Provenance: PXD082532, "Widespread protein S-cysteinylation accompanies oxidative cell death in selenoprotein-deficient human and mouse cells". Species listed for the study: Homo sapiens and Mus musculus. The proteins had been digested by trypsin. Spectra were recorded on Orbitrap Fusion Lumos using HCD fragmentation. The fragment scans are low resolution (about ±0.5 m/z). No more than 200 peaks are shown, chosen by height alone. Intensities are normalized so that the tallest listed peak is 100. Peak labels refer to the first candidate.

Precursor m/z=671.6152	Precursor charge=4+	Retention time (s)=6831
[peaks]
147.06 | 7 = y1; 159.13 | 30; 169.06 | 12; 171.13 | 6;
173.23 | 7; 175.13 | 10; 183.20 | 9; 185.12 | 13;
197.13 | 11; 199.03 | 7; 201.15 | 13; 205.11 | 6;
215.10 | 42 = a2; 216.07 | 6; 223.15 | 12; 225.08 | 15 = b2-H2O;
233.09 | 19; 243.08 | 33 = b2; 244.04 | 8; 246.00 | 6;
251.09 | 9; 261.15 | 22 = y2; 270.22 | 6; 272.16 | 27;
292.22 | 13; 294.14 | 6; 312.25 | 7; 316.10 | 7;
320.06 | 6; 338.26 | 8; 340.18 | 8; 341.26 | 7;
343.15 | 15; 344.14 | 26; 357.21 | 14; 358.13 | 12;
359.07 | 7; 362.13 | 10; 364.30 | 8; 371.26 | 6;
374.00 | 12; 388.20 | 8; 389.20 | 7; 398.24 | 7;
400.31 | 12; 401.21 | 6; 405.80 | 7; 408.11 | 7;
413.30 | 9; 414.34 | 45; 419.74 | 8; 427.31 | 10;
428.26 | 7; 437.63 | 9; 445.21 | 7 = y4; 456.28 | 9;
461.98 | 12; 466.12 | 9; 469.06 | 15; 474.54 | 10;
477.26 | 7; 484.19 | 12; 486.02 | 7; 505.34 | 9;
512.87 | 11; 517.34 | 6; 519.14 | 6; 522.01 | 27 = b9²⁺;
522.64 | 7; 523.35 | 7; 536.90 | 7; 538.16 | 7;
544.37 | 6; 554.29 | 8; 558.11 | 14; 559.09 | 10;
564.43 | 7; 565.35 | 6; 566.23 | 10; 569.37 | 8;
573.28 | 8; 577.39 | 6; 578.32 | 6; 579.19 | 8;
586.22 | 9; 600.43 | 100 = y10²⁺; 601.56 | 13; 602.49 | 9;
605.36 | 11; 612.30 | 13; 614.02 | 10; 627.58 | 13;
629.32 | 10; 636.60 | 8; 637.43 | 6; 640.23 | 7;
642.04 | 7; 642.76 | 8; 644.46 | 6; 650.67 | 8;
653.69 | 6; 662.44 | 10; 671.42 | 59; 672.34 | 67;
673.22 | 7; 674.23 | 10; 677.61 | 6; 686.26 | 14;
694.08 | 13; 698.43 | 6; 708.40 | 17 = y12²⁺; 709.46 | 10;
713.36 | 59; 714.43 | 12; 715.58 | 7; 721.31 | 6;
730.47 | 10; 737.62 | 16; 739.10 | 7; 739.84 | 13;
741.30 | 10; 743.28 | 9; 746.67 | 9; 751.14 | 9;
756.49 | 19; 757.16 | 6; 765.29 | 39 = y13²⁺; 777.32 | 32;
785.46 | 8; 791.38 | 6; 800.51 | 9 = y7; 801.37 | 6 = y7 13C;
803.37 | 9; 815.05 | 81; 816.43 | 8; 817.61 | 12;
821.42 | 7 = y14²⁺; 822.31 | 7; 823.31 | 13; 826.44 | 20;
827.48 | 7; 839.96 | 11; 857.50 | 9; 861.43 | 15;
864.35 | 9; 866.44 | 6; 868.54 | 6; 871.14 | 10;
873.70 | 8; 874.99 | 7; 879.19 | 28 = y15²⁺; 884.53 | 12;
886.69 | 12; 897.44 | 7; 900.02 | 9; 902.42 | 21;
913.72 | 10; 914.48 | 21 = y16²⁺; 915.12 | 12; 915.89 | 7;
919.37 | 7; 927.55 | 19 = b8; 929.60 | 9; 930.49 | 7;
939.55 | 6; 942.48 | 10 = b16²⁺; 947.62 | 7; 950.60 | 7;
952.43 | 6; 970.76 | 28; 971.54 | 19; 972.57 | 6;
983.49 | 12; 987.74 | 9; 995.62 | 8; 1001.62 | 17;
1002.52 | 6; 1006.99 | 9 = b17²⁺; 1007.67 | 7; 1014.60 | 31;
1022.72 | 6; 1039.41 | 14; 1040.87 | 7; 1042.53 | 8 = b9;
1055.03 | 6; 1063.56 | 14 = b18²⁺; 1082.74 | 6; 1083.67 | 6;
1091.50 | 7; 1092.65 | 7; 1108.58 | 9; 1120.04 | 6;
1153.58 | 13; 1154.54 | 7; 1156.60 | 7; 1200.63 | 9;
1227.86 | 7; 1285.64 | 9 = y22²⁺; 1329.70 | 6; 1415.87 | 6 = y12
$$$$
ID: (+42.01)-AEIIHHLADLLTDQRDEILLANK - favoured, 65%
Measured neutral mass: 2682.432 Da